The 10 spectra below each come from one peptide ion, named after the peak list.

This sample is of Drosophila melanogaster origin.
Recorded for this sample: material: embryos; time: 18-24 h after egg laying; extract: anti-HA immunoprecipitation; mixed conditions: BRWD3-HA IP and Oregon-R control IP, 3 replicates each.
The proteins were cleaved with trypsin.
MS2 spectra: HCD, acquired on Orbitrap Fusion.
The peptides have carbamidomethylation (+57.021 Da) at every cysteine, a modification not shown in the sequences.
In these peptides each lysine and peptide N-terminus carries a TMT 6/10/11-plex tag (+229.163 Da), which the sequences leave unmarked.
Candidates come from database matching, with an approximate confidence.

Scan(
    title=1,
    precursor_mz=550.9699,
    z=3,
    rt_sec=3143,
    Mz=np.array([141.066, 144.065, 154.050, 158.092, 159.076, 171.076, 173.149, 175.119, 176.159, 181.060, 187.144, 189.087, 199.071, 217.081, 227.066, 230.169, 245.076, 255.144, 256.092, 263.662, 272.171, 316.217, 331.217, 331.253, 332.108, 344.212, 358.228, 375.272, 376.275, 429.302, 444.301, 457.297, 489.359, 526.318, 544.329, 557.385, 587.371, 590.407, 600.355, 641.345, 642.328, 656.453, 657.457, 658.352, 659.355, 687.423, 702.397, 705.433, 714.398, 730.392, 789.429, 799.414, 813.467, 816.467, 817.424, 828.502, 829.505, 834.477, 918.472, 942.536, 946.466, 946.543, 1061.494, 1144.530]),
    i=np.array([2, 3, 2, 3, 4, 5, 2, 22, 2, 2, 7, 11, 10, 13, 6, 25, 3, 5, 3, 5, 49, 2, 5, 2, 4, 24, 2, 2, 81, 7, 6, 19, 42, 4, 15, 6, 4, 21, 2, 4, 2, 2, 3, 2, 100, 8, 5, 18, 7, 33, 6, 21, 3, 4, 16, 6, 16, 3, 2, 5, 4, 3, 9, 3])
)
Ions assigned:
y1 +K: 376.275
y2 +L: 489.359
y3 +T: 590.407
y4 +D: 705.433
y5 +E: 834.477
b1 +N: 344.212
b2 +L: 457.297
b3 +S: 544.329
b4 +D: 659.355
b5 +A: 730.392
b6 +S: 817.424
b7 +E: 946.466
b8 +D: 1061.494
y4-H2O: 687.423
y5-H2O: 816.467
b3-H2O: 526.318
b4-H2O: 641.345
b4-NH3: 642.328
b6-H2O: 799.414
b9-H2O: 1144.530
a1: 316.217
a2: 429.302
a5: 702.397
a6: 789.429
a7: 918.472
int(AS-H2O): 141.066
int(AS): 159.076
int(SE-CO): 189.087
int(SE-H2O): 199.071
int(SE): 217.081
int(ED-H2O): 227.066
int(ED): 245.076
int(SED): 332.108
cleaved tag: 230.169
Plausible peptides:
#1 NLSDASEDTLK (near certain, 99%)

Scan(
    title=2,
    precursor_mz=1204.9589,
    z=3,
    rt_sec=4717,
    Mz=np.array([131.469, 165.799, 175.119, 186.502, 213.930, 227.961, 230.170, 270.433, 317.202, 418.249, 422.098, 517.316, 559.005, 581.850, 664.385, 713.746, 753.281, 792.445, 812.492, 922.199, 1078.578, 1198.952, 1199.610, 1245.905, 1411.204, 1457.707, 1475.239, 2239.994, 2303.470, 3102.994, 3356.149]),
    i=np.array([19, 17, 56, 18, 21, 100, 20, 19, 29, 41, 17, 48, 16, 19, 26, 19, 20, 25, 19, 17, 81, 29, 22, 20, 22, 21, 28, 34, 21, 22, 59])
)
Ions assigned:
y1 +R: 175.119
y8: 812.492
y20²⁺: 1078.578
y26²⁺: 1411.204
y27²⁺ +Q: 1475.239
b1 +S: 317.202
b2 +T: 418.249
b3 +V: 517.316
b4 +F: 664.385
b5 +Q: 792.445
b11: 1457.707
precursor-H2O³⁺: 1198.952
cleaved tag: 230.170
Plausible peptides:
#1 STVFQTQAYSDGNNTELNFANLRPGTVVAIR (very likely, 90%)

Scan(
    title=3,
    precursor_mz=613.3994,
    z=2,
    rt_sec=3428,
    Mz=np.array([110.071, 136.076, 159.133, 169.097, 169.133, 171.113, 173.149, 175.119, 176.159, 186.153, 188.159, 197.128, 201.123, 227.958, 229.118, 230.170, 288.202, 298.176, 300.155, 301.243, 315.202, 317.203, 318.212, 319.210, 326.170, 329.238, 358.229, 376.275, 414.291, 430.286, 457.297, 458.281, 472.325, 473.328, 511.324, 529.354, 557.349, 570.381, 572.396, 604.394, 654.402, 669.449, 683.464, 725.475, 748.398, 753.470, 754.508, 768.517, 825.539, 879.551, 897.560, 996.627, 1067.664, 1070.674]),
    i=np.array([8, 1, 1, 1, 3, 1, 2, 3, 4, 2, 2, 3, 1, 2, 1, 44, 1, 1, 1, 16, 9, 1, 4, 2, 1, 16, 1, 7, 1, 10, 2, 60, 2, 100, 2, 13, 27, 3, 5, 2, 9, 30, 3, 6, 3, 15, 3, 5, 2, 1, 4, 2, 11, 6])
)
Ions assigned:
y1 +K: 376.275
y2 +P: 473.328
y3 +V: 572.396
y4 +P: 669.449
y5 +V: 768.517
y6 +E: 897.560
b1 +V: 329.238
b2 +E: 458.281
b3 +V: 557.349
b4 +P: 654.402
b5 +V: 753.470
y6-H2O: 879.551
a1: 301.243
a2: 430.286
a3: 529.354
a5: 725.475
precursor-H2O²⁺: 604.394
int(VP-CO): 169.133
int(VP): 197.128
int(EV-CO): 201.123
int(EV): 229.118
int(EVP): 326.170
cleaved tag: 230.170
Plausible peptides:
#1 VEVPVPK (very likely, 85%)

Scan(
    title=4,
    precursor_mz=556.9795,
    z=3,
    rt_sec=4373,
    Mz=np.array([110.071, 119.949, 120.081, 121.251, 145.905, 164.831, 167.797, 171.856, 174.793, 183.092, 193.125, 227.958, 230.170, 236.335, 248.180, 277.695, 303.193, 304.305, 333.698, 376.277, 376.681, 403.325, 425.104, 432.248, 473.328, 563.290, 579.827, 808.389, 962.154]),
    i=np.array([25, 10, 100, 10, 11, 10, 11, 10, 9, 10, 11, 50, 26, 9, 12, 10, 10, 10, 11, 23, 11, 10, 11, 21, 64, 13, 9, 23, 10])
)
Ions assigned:
y1 +K: 376.277
y2 +P: 473.328
b2 +AM: 432.248
b3 +M: 563.290
b6 +STG: 808.389
imm F: 120.081
cleaved tag: 230.170
Plausible peptides:
#1 AMMSTGFQIPK (near certain, 99%)

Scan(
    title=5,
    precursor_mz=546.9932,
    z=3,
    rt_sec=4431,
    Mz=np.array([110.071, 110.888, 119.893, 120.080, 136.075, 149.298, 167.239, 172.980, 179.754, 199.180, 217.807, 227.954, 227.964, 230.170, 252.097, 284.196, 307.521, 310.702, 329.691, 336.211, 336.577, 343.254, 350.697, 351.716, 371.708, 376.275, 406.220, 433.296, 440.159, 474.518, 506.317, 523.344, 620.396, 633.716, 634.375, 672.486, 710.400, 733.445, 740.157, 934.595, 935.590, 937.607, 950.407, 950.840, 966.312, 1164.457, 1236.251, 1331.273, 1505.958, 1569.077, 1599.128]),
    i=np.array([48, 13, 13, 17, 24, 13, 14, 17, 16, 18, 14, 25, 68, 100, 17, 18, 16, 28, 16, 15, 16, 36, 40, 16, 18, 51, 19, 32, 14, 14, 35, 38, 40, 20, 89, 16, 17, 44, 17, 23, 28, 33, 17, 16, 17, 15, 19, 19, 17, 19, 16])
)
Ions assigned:
y1 +K: 376.275
y2 +F: 523.344
y3 +P: 620.396
y3²⁺: 310.702
b1 +L: 343.254
b2 +Y: 506.317
b3 +Q: 634.375
b4 +V: 733.445
imm F: 120.080
imm Y: 136.075
cleaved tag: 230.170
Plausible peptides:
#1 LYQVATNPFK (near certain, 99%)

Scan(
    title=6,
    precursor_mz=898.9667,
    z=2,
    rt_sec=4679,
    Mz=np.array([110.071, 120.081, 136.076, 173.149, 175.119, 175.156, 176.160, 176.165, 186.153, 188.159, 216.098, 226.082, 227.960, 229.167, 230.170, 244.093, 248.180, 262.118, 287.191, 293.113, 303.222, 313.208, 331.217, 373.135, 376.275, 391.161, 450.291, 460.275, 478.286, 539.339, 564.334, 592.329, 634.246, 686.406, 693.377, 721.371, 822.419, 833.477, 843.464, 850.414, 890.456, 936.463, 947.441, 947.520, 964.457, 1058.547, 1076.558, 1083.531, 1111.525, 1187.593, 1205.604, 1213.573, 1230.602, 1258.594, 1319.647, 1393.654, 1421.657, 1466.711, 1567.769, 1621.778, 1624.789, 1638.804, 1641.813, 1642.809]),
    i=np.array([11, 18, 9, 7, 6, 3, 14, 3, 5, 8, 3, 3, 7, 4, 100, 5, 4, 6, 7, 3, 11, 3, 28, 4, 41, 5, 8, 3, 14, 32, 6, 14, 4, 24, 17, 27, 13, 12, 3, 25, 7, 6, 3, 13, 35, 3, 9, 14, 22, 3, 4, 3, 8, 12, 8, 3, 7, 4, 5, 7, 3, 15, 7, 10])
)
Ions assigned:
y1 +K: 376.275
y2 +Y: 539.339
y3 +F: 686.406
y4 +F: 833.477
y5 +N: 947.520
y6 +E: 1076.558
y7 +E: 1205.604
y8 +N: 1319.647
y9 +F: 1466.711
b1 +T: 331.217
b2 +F: 478.286
b3 +N: 592.329
b4 +E: 721.371
b5 +E: 850.414
b6 +N: 964.457
b7 +F: 1111.525
b8 +F: 1258.594
b9 +Y: 1421.657
y6-H2O: 1058.547
y7-H2O: 1187.593
b2-H2O: 460.275
a1: 303.222
a2: 450.291
a3: 564.334
a4: 693.377
a5: 822.419
a6: 936.463
a7: 1083.531
a8: 1230.602
a9: 1393.654
precursor-NH3²⁺: 890.456
int(NE-CO): 216.098
int(NE-H2O): 226.082
int(NE): 244.093
int(FN): 262.118
int(NEE): 373.135
int(FNE): 391.161
imm F: 120.081
imm Y: 136.076
cleaved tag: 230.170
Plausible peptides:
#1 TFNEENFFYK (near certain, 99%)

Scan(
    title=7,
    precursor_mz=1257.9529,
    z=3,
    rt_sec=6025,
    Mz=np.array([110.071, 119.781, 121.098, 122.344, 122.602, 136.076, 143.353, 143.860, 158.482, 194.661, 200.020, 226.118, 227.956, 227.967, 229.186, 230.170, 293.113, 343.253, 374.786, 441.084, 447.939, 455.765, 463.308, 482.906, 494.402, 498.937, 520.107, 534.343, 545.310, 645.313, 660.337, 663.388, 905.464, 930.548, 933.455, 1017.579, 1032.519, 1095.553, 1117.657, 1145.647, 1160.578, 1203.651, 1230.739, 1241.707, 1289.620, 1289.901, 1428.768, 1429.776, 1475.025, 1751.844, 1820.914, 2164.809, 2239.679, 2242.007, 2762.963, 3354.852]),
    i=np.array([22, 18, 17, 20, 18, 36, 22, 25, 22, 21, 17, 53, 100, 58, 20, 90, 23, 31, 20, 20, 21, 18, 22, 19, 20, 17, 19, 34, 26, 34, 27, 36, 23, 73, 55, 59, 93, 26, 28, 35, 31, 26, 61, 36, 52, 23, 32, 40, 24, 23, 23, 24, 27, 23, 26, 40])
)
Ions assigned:
y2 +SK: 463.308
y3 +A: 534.343
y4 +E: 663.388
y7 +PAV: 930.548
y8 +S: 1017.579
y9 +W: 1203.651
y11 +PQ: 1428.768
b3 +DTV: 545.310
b4 +D: 660.337
b6 +CL: 933.455
b7 +V: 1032.519
b8 +Q: 1160.578
b9 +E: 1289.620
imm Y: 136.076
cleaved tag: 230.170
y11+i: 1429.776
Plausible peptides:
#1 DTVDCLVQEYEAATQIDYPQWSPAVEASK (very likely, 90%)

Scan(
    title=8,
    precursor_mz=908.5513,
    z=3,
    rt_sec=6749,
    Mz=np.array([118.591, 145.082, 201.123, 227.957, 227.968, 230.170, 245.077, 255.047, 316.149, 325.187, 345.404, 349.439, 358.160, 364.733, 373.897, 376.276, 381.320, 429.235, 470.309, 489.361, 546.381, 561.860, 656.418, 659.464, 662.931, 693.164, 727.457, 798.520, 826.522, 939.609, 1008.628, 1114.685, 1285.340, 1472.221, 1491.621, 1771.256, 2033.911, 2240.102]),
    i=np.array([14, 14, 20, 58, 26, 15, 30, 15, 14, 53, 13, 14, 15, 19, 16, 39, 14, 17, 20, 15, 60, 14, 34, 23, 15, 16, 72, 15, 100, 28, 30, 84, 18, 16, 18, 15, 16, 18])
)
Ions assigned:
y1 +K: 376.276
y2 +I: 489.361
y3 +G: 546.381
y4 +I: 659.464
y8: 1114.685
b4: 656.418
b5 +A: 727.457
b6 +V: 826.522
b7 +L: 939.609
b8-H2O: 1008.628
int(LS): 201.123
int(DE): 245.077
int(SLD): 316.149
int(PLN): 325.187
int(LDE): 358.160
int(LSLD): 429.235
cleaved tag: 230.170
Plausible peptides:
#1 IVVDAVLSLDELLPLNMIGIK (very likely, 90%)

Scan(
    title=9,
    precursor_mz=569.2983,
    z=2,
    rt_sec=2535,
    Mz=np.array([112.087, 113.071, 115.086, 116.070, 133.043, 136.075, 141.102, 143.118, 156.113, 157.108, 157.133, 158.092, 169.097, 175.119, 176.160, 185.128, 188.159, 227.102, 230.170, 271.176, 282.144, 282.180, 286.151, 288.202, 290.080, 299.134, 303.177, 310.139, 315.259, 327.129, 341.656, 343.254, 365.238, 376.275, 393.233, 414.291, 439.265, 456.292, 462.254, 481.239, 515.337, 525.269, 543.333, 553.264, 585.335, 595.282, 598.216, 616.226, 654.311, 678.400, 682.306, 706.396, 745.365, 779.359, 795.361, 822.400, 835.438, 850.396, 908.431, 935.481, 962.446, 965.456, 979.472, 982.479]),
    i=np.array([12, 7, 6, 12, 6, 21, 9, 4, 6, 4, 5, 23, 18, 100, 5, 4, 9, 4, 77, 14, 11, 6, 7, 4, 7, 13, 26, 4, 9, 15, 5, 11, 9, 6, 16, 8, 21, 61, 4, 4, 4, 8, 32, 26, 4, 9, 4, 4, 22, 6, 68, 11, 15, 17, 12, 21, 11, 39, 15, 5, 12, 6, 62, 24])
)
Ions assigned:
y1 +R: 175.119
y2 +I: 288.202
y4 +PA: 456.292
y5 +E: 585.335
y6 +C: 745.365
b1 +Y: 393.233
b2 +C: 553.264
b3 +E: 682.306
b4 +P: 779.359
b5 +A: 850.396
y1-H2O: 157.108
y1-NH3: 158.092
y2-NH3: 271.176
y4-NH3: 439.265
a1: 365.238
a2: 525.269
a3: 654.311
a5: 822.400
int(PA-CO): 141.102
int(AI-CO): 157.133
int(PA): 169.097
int(AI): 185.128
int(EP): 227.102
int(PAI): 282.180
int(CE): 290.080
imm R-NH3: 112.087
imm C(cam): 133.043
imm Y: 136.075
cleaved tag: 230.170
Plausible peptides:
#1 YCEPAIR (near certain, 99%)

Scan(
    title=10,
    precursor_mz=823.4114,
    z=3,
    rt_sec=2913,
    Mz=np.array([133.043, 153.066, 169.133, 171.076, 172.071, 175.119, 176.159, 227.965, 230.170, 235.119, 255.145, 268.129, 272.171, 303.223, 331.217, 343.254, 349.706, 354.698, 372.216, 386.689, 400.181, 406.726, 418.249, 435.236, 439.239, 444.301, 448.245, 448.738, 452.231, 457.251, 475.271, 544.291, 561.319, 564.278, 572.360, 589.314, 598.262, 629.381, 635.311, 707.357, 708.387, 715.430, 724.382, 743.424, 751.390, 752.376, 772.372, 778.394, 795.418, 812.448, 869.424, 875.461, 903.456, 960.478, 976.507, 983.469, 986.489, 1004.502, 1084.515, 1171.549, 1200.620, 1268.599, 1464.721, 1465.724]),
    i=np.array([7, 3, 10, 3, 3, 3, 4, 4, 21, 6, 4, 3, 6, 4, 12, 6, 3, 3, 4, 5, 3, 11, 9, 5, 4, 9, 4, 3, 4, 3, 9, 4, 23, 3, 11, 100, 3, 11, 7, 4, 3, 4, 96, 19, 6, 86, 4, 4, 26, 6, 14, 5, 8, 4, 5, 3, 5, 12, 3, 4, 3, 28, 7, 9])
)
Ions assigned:
y1 +R: 175.119
y2 +P: 272.171
y3 +Y: 435.236
y4 +E: 564.278
y5 +A: 635.311
y6 +H: 772.372
y6²⁺: 386.689
y7 +P: 869.424
y8 +N: 983.469
y9 +T: 1084.515
y10 +S: 1171.549
y11 +P: 1268.599
y13 +PV: 1464.721
b1 +L: 343.254
b2 +T: 444.301
b3 +Q: 572.360
b4 +G: 629.381
b5 +N: 743.424
b6 +C: 903.456
b7 +T: 1004.502
b9 +PV: 1200.620
y2-NH3: 255.145
b7-H2O: 986.489
a5: 715.430
a6: 875.461
a7: 976.507
int(PSTN): 400.181
int(PHAEY): 598.262
imm C(cam): 133.043
cleaved tag: 230.170
y13+i: 1465.724
Plausible peptides:
#1 LTQGNCTPVPSTNPHAEYPR (near certain, 99%)